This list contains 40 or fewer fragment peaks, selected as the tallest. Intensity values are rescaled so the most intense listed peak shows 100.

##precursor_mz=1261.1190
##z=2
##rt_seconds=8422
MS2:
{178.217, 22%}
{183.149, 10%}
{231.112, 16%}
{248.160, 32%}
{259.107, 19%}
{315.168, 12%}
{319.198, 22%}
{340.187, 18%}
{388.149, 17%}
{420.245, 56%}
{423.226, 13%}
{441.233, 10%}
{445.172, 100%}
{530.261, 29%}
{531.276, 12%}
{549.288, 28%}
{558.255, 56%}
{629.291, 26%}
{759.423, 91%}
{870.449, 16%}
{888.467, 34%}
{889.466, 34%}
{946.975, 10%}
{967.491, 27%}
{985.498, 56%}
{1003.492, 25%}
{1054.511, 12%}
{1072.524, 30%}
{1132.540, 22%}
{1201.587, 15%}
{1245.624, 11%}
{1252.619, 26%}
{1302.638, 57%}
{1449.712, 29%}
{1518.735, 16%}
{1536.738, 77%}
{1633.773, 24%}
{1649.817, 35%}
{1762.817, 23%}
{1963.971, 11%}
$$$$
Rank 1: (pyro)-QFEGLADKLSFGLEDEPLETATK
Confidence: 99%
Modifications: cyclisation to pyroglutamate on the N-terminus
Monoisotopic mass: 2520.2272 Da
Intensity explained: 96%
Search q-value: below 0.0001
From protein: Erlin-2 (ERLIN2, O94905)
Precursor neutral mass: 2520.223 Da
Residues the ladder does not order: Q1-F2, P17-L18, T22-K23
Annotated peaks:
y2	248.160
y3	319.198
y4	420.245
y5	549.288
y7	759.423
y8	888.467
y9	1003.492
y10	1132.540
y11	1245.624
y12	1302.638
y13	1449.712
y14	1536.738
y15	1649.817
y16 2+	889.466
y17 2+	946.975
y18	1963.971
b2	259.107
b3	388.149
b4	445.172
b5	558.255
b6	629.291
b9	985.498
b10	1072.524
b14	1518.735
b15	1633.773
b16	1762.817
y5-H2O	531.276
y8-H2O	870.449
b9-H2O	967.491
b10-H2O	1054.511
b11-H2O	1201.587
a2	231.112
a5	530.261
parent-NH3 2+	1252.619
ADK internal	315.168
EPL internal	340.187
PLET internal	441.233

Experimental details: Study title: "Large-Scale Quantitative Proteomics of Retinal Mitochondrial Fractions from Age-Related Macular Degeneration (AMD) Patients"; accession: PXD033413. Material from Homo sapiens was analysed. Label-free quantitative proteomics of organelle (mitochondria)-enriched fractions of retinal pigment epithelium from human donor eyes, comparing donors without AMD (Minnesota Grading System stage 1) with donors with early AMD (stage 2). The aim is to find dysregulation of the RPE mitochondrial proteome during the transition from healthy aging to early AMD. Recorded for this sample: material: retinal pigment epithelium, organelle-enriched fraction; clinical group: early AMD (Minnesota Grading System stage 2). Proteins were digested with trypsin. The measurements were made on Orbitrap Fusion Lumos.